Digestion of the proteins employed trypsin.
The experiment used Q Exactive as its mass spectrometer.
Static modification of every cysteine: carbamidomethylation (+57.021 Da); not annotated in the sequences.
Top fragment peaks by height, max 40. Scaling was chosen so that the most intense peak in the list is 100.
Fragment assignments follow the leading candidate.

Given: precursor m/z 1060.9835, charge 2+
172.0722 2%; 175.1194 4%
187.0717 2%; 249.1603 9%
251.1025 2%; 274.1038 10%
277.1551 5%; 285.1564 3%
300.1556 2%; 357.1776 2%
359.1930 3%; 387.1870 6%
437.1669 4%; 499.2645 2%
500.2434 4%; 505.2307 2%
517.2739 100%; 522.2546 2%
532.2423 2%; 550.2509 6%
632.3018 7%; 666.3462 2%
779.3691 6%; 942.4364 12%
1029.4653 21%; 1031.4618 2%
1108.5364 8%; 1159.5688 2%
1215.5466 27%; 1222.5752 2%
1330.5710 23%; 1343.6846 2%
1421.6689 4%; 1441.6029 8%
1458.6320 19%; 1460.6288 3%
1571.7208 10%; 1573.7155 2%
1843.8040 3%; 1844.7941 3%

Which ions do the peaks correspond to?
175.1194	y1 +R
517.2739	y5
632.3018	y6 +D
779.3691	y7 +F
942.4364	y8 +Y
1029.4653	y9 +S
1215.5466	y10 +W
1330.5710	y11 +D
1458.6320	y12 +Q
1571.7208	y13 +I
277.1551	b2 +IY
550.2509	b5 +SGE
499.2645	y5-18
500.2434	y5-17
1441.6029	y12-17
532.2423	b5-18
249.1603	a2
522.2546	a5
187.0717	int GE
251.1025	int YS
274.1038	int SGE
300.1556	int GEI
357.1776	int IQD
387.1870	int SGEI
437.1669	int YSGE

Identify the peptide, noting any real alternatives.
IYSGEIQDWSYFDPSSAR - very high

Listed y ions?
y1, y5, y6, y7, y8, y9, y10, y11, y12 and y13.

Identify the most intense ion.
The ion y5 gives the peak at m/z 517.2739; it corresponds to the last 5 residues (PSSAR), charge 1+.

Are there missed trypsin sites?
No missed sites.

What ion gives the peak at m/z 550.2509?
For m/z 550.2509, the assignment is b5: the first 5 residues (IYSGE), charge 1+.